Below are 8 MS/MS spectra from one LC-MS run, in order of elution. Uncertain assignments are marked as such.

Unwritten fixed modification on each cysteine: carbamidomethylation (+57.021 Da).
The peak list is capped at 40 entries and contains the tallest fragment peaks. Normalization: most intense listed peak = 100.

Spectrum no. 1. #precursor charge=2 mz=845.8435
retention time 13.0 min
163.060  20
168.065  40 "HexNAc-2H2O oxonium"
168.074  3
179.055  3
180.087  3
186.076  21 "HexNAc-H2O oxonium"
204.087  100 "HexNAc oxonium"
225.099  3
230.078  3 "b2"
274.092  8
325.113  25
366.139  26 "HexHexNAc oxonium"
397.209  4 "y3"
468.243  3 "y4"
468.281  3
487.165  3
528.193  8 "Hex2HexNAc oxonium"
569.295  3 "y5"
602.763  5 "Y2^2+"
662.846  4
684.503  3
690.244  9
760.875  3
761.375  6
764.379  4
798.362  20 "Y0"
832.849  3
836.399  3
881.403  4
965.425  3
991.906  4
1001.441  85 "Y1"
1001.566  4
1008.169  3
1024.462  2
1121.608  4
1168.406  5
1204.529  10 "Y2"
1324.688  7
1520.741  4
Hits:
1. N[Glycan:HexNAc2Hex3]DTASYK, highly likely, 90%
PTMs: an N-glycan of composition HexNAc2Hex3 on N1 | Order not fixed by the main ion series: N1-D2, S5-K7

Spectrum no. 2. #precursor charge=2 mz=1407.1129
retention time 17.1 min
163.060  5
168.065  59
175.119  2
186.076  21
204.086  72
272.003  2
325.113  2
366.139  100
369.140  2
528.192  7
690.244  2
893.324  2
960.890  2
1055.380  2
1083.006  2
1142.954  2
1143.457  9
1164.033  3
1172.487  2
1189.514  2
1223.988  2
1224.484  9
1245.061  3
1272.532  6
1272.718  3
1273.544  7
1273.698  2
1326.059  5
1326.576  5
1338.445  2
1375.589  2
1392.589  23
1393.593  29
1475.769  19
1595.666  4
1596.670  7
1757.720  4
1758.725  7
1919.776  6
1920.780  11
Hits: unidentified

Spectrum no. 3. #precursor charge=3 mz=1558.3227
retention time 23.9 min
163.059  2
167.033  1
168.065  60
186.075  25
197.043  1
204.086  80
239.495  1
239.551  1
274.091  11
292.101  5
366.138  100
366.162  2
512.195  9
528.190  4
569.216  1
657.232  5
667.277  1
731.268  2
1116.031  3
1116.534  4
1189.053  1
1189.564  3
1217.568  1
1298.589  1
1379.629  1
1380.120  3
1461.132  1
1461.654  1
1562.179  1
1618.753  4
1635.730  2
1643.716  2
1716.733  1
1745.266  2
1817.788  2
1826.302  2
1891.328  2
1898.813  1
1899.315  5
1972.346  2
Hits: not identified

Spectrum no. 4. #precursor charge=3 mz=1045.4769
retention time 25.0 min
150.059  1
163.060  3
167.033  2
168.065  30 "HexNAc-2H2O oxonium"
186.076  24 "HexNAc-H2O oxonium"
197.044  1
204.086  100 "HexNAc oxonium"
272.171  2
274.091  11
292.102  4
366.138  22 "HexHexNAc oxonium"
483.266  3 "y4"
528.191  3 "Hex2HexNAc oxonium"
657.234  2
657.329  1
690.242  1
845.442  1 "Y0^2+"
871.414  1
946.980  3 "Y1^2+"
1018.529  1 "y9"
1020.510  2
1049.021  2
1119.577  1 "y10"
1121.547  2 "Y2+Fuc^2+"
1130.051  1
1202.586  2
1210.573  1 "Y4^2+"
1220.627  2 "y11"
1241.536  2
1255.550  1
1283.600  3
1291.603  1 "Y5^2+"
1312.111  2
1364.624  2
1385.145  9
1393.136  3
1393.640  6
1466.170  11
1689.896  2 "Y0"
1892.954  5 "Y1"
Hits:
1. LENITTGTYTIHAQK plus an N-glycan near 1445 Da; its composition is open, highly likely, 90%

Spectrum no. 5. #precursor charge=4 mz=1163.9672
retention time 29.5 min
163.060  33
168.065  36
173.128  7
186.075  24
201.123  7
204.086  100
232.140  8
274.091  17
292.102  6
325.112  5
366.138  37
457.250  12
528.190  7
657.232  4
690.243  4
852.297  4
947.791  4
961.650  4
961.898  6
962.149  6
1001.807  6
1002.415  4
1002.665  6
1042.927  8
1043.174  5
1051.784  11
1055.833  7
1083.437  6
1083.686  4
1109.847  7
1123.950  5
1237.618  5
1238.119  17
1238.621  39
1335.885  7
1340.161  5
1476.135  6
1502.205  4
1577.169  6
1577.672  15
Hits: not identified

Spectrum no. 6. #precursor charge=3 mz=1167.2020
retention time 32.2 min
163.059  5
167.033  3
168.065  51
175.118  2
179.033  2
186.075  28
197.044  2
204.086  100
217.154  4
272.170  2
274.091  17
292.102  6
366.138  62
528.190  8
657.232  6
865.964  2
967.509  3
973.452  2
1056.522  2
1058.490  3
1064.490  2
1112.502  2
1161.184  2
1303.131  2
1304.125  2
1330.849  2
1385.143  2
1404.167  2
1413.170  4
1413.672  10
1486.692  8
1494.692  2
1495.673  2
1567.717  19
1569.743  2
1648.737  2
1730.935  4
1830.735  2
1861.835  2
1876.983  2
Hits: no reliable match

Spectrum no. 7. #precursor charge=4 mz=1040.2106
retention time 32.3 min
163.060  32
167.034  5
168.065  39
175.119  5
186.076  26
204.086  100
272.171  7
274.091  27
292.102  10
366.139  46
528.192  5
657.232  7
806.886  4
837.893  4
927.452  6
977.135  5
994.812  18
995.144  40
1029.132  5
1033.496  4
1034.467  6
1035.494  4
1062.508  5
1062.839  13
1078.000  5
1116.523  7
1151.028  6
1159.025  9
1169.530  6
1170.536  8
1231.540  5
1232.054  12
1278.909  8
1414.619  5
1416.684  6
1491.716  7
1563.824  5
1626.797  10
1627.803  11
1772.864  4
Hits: no reliable match

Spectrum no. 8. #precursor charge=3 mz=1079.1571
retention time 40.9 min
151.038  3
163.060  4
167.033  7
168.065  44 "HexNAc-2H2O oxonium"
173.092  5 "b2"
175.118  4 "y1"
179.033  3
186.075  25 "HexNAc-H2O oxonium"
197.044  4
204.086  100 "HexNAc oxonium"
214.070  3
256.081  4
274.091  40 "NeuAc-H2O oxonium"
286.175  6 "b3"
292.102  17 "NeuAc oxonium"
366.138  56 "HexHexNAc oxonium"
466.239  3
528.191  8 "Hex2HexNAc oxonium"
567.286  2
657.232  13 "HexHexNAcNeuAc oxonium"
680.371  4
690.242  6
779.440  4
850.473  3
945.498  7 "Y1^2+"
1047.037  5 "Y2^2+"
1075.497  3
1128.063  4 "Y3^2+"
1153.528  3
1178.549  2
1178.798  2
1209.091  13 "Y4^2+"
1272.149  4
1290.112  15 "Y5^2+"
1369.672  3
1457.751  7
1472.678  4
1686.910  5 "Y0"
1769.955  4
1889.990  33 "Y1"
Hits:
1. TALFPDLLAQGN[Glycan:HexNAc3Hex4NeuAc1]ASLR, highly likely, 90%
PTMs: an N-glycan of composition HexNAc3Hex4NeuAc1 on N12 | Order not fixed by the main ion series: T1-A2, F4-L15

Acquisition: Tissue samples come in paired C and N pieces from nine donors (G2–G10), possibly cancer and adjacent normal tissue. Plasma and RB samples were processed in triplicate with additional pretreatment variants (SMSC, RPR). Proteins were proteolysed with trypsin. Note that fragmentation was by HCD.